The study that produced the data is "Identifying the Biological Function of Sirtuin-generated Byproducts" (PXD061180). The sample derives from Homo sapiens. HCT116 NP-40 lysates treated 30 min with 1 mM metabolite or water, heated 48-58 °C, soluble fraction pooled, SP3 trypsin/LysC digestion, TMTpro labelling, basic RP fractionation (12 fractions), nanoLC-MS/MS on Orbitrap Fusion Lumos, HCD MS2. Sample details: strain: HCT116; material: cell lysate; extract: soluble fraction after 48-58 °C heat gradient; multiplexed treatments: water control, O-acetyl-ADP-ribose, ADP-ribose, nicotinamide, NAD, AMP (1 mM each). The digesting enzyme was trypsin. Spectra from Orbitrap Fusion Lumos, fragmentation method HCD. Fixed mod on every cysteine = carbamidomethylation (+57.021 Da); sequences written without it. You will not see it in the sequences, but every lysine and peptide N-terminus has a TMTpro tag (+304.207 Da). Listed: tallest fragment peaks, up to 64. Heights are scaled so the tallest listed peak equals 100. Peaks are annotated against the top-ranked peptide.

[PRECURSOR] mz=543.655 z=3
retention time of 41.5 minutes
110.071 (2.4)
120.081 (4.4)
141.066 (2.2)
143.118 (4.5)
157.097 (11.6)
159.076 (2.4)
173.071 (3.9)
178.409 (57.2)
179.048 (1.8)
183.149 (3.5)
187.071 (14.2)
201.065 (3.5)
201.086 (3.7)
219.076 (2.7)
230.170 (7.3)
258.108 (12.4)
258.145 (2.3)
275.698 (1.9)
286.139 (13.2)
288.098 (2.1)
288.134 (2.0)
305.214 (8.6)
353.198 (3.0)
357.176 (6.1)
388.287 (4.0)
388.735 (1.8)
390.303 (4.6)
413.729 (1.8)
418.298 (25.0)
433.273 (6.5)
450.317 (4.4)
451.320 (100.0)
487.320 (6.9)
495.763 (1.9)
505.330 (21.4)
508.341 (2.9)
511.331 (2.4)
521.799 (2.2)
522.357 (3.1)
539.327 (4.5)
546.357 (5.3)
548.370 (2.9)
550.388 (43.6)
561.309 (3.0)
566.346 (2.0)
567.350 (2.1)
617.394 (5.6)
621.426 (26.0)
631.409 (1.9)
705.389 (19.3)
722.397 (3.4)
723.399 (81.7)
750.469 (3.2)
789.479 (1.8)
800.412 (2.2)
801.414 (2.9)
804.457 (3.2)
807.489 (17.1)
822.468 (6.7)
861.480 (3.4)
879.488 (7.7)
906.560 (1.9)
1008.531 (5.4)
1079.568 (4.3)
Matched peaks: 451.320 y1 | 550.388 y2 | 275.698 y2 2+ | 621.426 y3 | 750.469 y4 | 807.489 y5 | 906.560 y6 | 418.298 b1 | 505.330 b2 | 723.399 b3 | 822.468 b4 | 879.488 b5 | 1008.531 b6 | 1079.568 b7 | 789.479 y5-H2O | 487.320 b2-H2O | 705.389 b3-H2O | 804.457 b4-H2O | 861.480 b5-H2O | 390.303 a1 | 157.097 VG internal | 159.076 GE-CO internal | 187.071 GE internal | 201.086 EA internal | 258.108 GEA internal | 286.139 VGE internal | 357.176 VGEA internal | 305.214 cleaved tag
Top hit: ISW(diox)VGEAVK 90%
Intensity explained: 73%
From protein: DNA (cytosine-5)-methyltransferase 1 (DNMT1, P26358)
Position in protein: 731-739